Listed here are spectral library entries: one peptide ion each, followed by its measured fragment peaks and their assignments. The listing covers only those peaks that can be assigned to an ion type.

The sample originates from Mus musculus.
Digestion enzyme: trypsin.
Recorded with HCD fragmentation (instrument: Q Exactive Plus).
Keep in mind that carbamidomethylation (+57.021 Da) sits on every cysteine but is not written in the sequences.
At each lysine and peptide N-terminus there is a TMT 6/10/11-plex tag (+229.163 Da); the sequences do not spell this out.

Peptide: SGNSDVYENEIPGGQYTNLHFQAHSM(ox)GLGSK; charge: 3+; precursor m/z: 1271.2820
110.070 30 imm. H
136.075 20 imm. Y
212.102 6 PGG internal
226.081 8 EN-H2O internal
230.169 61 cleaved tag
244.092 10 EN internal
285.133 8 HF internal
293.112 7 YE internal
317.201 9 b1
340.160 20 PGGQ internal
376.274 23 y1
463.305 11 y2
488.265 14 b3
503.222 7 PGGQY internal
520.327 34 y3
575.297 9 b4
633.411 7 y4
690.322 100 b5
690.429 28 y5
740.892 11 y12-CH4SO++
761.395 5 a6
772.892 9 y12++
773.468 23 y6-CH4SO
789.390 56 b6
860.499 37 y7-CH4SO
924.492 8 y7
952.452 25 b7
997.557 27 y8-CH4SO
1053.497 6 a8
1061.556 9 y8
1068.595 20 y9-CH4SO
1081.495 27 b8
1132.594 6 y9
1156.087 30 y20-CH4SO++
1188.088 9 y20++
1188.588 19 y20++ 13C
1195.537 18 b9
1196.656 10 y10-CH4SO
1249.947 18 precursor-CH4SO+++
1250.281 50 precursor-CH4SO+++ 13C
1265.613 7 precursor-NH3+++
1296.584 11 a10
1324.580 59 b10
1343.722 18 y11-CH4SO
1407.722 7 y11
1409.663 10 a11
1420.647 7 b11-NH3
1437.663 60 b11
1480.782 10 y12-CH4SO
Probability: 0.99

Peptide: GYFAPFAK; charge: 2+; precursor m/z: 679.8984
120.081 10 imm. F
136.076 8 imm. Y
217.133 6 PF-CO internal
230.170 100 cleaved tag
245.128 4 PF internal
259.197 8 a1
287.191 36 b1
311.138 3 YF internal
316.165 7 FAP internal
376.275 43 y1
422.260 32 a2
447.312 30 y2
450.255 48 b2
569.328 25 a3
594.380 7 y3
597.322 57 b3
640.365 19 a4
668.359 52 b4
691.433 73 y4
762.470 22 y5
884.486 4 a6
909.537 11 y6
912.482 7 b6
983.520 5 b7
Probability: 0.99

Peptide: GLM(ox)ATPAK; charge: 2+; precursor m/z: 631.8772
230.169 46 cleaved tag
259.195 2 a1
287.190 10 b1
372.279 10 a2
376.274 18 y1
400.274 10 b2
447.310 2 y2
483.310 5 b3-CH4SO
526.350 2 y3-H2O
544.363 29 y3
547.311 2 b3
554.347 6 b4-CH4SO
599.878 100 precursor-CH4SO++
618.344 1 b4
627.400 4 y4-H2O
628.386 2 y4-NH3
645.409 7 y4
655.394 12 b5-CH4SO
716.447 4 y5
719.390 3 b5
799.480 5 y6-CH4SO
Probability: 0.99

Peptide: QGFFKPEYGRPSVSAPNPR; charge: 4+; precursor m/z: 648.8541
112.087 12 imm. R-NH3
120.080 16 imm. F
136.075 13 imm. Y
158.092 13 y1-NH3
175.118 27 y1
212.102 14 PN internal
227.102 10 PE internal
230.169 100 cleaved tag
255.144 57 y2-NH3
272.170 25 y2
330.232 12 a1
358.227 26 b1
415.248 12 b2
466.240 9 y4-NH3
483.265 21 y4
533.824 51 b5++
554.303 8 y5
556.978 26 b10+++
562.317 14 b3
641.330 23 y6
644.599 10 precursor-NH3++++
644.852 8 precursor-NH3++++ 13C
646.871 21 b7++
650.838 19 y12++
651.338 24 y12++ 13C
704.050 9 b15+++
704.385 13 b15+++ 13C
740.403 10 y7
745.730 11 y18+++
756.913 14 b9++
763.885 20 y14++
764.386 24 y14++ 13C
774.414 18 b17+++
826.450 15 b10-NH3++
827.441 13 y8
924.485 52 y9
Probability: 0.99

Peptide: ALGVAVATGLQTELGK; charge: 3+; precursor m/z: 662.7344
101.071 8 imm. Q
143.117 10 LG-CO internal
159.077 4 TG internal
171.112 8 LG internal
203.102 5 TE-CO internal
212.102 25 QT-H2O internal
213.086 8 TE-H2O internal
230.113 8 QT internal
230.169 51 cleaved tag
231.097 7 TE internal
242.149 5 LQ internal
254.149 9 VAT-H2O internal
272.159 4 VAT internal
301.206 10 b1
376.274 46 y1
414.290 9 b2
433.296 90 y2
471.311 19 b3
542.384 8 a4
546.380 48 y3
570.379 39 b4
641.416 100 b5
657.411 5 y4-H2O
675.422 20 y4
740.484 45 b6
776.469 27 y5
811.521 21 b7
887.502 6 y6-NH3
904.527 8 y6
912.569 7 b8
951.579 9 b9-H2O
969.589 14 b9
1082.671 6 b10
Probability: 0.99